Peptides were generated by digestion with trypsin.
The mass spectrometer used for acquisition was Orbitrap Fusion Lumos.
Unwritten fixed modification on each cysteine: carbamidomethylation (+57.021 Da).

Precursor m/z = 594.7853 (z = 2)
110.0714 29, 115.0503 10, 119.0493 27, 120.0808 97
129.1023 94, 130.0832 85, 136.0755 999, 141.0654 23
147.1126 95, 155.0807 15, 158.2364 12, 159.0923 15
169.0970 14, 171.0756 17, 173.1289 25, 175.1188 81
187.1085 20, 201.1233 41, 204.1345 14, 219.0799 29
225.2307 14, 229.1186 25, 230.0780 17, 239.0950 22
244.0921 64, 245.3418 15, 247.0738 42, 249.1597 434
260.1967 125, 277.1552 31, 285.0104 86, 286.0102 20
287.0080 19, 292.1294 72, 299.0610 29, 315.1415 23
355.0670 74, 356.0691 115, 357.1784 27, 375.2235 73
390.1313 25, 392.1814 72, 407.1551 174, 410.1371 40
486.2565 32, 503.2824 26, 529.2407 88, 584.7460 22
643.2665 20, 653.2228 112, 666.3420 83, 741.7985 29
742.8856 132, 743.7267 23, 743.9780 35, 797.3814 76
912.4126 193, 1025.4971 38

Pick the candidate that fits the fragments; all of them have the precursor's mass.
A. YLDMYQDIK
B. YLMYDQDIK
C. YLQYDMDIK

Pick A, YLDMYQDIK.

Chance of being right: 99%
Matched peaks: 129.1023 -> y1-H2O; 136.0755 -> Imm-Y; 147.1126 -> y1; 201.1233 -> int LD-CO; 219.0799 -> int DM-CO; 229.1186 -> int LD; 244.0921 -> int QD; 247.0738 -> int DM; 249.1597 -> a2; 260.1967 -> y2; 277.1552 -> b2; 292.1294 -> int YQ; 357.1784 -> int QDI; 375.2235 -> y3; 392.1814 -> b3; 407.1551 -> int YQD; 410.1371 -> int DMY; 486.2565 -> y4-NH3; 503.2824 -> y4; 666.3420 -> y5; 797.3814 -> y6; 912.4126 -> y7; 1025.4971 -> y8